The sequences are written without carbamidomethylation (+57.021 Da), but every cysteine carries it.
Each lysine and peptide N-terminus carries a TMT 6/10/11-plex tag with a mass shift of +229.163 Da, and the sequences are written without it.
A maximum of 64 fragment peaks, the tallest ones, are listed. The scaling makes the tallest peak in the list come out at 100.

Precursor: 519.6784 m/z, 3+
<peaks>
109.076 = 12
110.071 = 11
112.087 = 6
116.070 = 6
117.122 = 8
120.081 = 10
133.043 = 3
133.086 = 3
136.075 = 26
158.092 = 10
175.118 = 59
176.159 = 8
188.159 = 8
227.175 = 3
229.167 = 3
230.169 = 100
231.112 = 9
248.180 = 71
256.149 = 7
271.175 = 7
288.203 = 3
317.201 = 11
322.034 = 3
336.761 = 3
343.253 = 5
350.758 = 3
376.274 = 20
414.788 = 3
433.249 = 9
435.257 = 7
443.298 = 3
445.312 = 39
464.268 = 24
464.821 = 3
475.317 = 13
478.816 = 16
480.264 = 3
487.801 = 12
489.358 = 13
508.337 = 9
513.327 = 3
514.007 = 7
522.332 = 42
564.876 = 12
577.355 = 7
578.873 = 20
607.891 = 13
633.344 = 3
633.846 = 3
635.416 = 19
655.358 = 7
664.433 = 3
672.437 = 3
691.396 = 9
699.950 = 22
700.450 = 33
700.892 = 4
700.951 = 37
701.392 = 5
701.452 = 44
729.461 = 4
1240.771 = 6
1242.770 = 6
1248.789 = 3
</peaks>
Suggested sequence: LKQGASILIR - firm, 99%
Monoisotopic mass: 1556.0179 Da; Precursor error: -2.9 ppm; Matched intensity: 37%; Bonds covered: 9 of 9; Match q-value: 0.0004; Species: Mus musculus; Precursor neutral mass: 1556.013 Da
Annotated peaks: 175.12 is y1, 288.20 is y2, 672.44 is y6, 729.46 is y7, 607.89 is y9^2+, 343.25 is b1, 350.76 is b2^2+, 414.79 is b3^2+, 443.30 is b4^2+, 478.82 is b5^2+, 522.33 is b6^2+, 578.87 is b7^2+, 635.42 is b8^2+, 158.09 is y1-NH3, 271.18 is y2-NH3, 513.33 is b6-H2O^2+, 514.01 is parent-NH3^3+, 112.09 is imm(R-NH3), 230.17 is tag ion

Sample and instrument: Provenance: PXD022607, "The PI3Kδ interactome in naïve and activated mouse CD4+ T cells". The sample was sourced from Mus musculus. Sample details: material: CD4+ T cell blasts; extract: streptavidin affinity purification; mixed: p110δ-AviTag vs control pull-down, unstimulated vs TCR-stimulated. The protease here was trypsin. Which instrument and fragmentation? Q Exactive Plus and HCD.